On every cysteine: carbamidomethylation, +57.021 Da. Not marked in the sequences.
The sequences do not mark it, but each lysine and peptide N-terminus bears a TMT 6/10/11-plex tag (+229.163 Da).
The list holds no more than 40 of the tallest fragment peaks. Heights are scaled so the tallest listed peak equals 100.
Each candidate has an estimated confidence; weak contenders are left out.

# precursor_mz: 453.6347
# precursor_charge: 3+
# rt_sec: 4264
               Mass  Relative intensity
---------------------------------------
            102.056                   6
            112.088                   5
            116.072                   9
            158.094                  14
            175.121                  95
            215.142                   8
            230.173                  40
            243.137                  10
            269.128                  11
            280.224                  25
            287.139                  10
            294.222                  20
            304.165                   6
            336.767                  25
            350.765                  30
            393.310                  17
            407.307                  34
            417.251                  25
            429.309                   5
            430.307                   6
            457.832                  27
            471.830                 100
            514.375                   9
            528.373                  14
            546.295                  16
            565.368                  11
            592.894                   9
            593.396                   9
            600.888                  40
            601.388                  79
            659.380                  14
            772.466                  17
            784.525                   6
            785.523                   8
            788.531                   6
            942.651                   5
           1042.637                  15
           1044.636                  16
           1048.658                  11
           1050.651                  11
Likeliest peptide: KLIEIER
Confidence: 99%
Alternative assignments: n/a
Modified residues: only the fixed ones
Chemical formula: C56[13C]8H113N13[15N]2O16
Precursor error: +9.1 ppm
Intensity explained: 59%
Backbone bonds with an ion: 6 of 6
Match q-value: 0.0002
Protein: Peptide chain release factor 1 (prfA, B8FZ76)
Residues: 4-10
Observed mass: 1357.882 Da
Stretches of unproven order: none
Fragment ions:
ion	m/z
Imm-E	102.056
Imm-R-17	112.088
y1-17	158.094
y1	175.121
IE-28 internal	215.142
tag ion	230.173
IE internal	243.137
y2-17	287.139
b1(2+)	294.222
y2	304.165
b2(2+)	350.765
b3(2+)	407.307
y3	417.251
b4(2+)	471.830
b5(2+)	528.373
y4	546.295
b6(2+)	592.894
b6(2+)+i	593.396
y5	659.380
y6	772.466
b4	942.651

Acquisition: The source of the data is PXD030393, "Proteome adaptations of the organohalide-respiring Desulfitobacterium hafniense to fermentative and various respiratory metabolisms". Species: Desulfitobacterium hafniense DCB-2. Experimental condition: strain: DCB-2; material: cells; extract: OFF-Gel peptide fraction; fraction: 07. Proteins were subjected to digestion with trypsin. Measured on Orbitrap Fusion Lumos (HCD).